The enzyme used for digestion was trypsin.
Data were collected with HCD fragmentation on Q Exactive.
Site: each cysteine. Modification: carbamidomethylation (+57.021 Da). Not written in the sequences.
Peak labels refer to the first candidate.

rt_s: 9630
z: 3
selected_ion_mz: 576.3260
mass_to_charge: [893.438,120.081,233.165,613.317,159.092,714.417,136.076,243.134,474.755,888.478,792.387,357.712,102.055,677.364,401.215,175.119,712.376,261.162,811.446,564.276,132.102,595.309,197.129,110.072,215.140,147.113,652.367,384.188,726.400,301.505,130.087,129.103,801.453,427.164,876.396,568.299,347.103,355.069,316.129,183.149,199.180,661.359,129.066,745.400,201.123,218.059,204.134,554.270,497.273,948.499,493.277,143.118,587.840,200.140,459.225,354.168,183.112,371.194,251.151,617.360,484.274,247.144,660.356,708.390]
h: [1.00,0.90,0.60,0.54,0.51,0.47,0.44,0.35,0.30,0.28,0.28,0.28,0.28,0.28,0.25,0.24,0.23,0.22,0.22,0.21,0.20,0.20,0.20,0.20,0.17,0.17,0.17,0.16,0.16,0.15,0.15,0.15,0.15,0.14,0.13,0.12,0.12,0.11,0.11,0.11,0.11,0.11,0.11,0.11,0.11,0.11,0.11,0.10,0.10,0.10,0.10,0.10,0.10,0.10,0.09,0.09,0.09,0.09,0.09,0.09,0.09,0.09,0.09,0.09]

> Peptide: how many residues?
Number of residues: 16.

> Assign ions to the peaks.
102.055 is immonium E; 129.103 is y1-H2O; 130.087 is y1-NH3; 147.113 is y1; 200.140 is y2-H2O; 201.123 is y2-NH3; 354.168 is b3-NH3; 357.712 is y7^2+; 371.194 is b3; 384.188 is internal PASQ; 484.274 is b4; 497.273 is internal PASQI; 595.309 is b5-H2O; 613.317 is b5; 617.360 is y6; 708.390 is b6-H2O; 714.417 is y7; 726.400 is b6; 801.453 is y8; 888.478 is y9

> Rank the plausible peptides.
QIELEILSSPASQIAK (prob. 99%)

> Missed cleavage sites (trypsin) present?
No missed sites.